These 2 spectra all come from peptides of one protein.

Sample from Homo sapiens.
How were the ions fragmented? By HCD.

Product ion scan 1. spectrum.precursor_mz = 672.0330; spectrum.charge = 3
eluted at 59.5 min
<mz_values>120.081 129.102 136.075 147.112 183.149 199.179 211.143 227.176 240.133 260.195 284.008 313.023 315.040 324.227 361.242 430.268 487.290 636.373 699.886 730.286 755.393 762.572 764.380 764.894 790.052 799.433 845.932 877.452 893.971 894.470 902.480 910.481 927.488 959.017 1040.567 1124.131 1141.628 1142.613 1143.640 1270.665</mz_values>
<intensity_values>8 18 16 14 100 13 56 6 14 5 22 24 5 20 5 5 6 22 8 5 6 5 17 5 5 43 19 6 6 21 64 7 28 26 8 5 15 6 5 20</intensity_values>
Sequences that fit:
* PLLYEKETLQYFQTLK (prob. 99%)
Assigned peaks:
| m/z | ion |
|---|---|
| 147.112 | y1 |
| 260.195 | y2 |
| 361.242 | y3 |
| 636.373 | y5 |
| 799.433 | y6 |
| 927.488 | y7 |
| 1040.567 | y8 |
| 1141.628 | y9 |
| 1270.665 | y10 |
| 699.886 | y11++ |
| 845.932 | y13++ |
| 902.480 | y14++ |
| 959.017 | y15++ |
| 211.143 | b2 |
| 324.227 | b3 |
| 487.290 | b4 |
| 129.102 | y1-H2O |
| 910.481 | y7-NH3 |
| 755.393 | y12-H2O++ |
| 893.971 | y14-NH3++ |
| 183.149 | a2 |
| 199.179 | internal LL-CO |
| 227.176 | internal LL |
| 120.081 | immonium F |
| 136.075 | immonium Y |

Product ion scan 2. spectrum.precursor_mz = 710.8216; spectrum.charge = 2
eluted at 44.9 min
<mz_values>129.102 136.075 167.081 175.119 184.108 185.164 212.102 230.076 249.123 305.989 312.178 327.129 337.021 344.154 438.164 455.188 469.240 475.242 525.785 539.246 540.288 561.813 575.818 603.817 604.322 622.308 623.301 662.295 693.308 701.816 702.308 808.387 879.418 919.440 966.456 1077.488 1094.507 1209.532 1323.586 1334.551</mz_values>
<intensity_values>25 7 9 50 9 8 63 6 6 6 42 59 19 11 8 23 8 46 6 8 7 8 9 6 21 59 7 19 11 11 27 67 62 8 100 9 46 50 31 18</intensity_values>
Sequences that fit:
* PNDQSAWFYHR (prob. 99%)
Assigned peaks:
| m/z | ion |
|---|---|
| 175.119 | y1 |
| 312.178 | y2 |
| 475.242 | y3 |
| 622.308 | y4 |
| 808.387 | y5 |
| 879.418 | y6 |
| 966.456 | y7 |
| 1094.507 | y8 |
| 1209.532 | y9 |
| 1323.586 | y10 |
| 662.295 | y10++ |
| 212.102 | b2 |
| 327.129 | b3 |
| 455.188 | b4 |
| 1077.488 | y8-NH3 |
| 539.246 | y8-NH3++ |
| 438.164 | b4-NH3 |
| 184.108 | a2 |
| 701.816 | parent-H2O++ |
| 702.308 | parent-NH3++ |
| 230.076 | internal ND |
| 136.075 | immonium Y |

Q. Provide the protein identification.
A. Geranylgeranyl transferase type-2 subunit alpha (RABGGTA, Q92696).

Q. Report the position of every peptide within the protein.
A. PNDQSAWFYHR (223-233), PLLYEKETLQYFQTLK (397-412).

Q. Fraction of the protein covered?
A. 5%, that is 27 of 567 residues.